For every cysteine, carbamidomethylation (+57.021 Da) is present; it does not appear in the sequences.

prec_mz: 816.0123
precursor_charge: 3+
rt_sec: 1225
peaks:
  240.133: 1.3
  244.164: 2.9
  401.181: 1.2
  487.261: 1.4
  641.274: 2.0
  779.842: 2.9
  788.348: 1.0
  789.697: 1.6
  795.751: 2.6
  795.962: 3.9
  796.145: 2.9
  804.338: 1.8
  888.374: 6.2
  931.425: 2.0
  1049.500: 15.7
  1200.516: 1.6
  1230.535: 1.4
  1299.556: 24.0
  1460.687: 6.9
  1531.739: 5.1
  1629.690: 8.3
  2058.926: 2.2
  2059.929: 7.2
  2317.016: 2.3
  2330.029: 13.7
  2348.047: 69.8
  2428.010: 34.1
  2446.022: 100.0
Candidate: ERDSGVEDGRES[Phospho]PSYNTPSQR
Estimated probability: 85%
Modified residues: phosphorylation on S12; Formula: C94H149N32O43P; Theoretical neutral mass: 2445.0194 Da; Error: -1.8 ppm; Intensity explained: 19%
Marked peaks: {"y4": 487.261, "y9": 1049.500, "y13++": 779.842, "y20": 2317.016, "b3": 401.181, "b8": 888.374, "b11": 1230.535, "y13-H3PO4": 1460.687, "y14-H3PO4++": 788.348, "b12-H3PO4": 1299.556}

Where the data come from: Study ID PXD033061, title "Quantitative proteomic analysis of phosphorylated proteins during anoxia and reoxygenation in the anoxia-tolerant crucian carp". Material from Carassius carassius was analysed. Recorded for this sample: material: brain; extract: phosphopeptides (TiO2 enrichment). Digestion of the proteins employed trypsin. The instrument used was Q Exactive.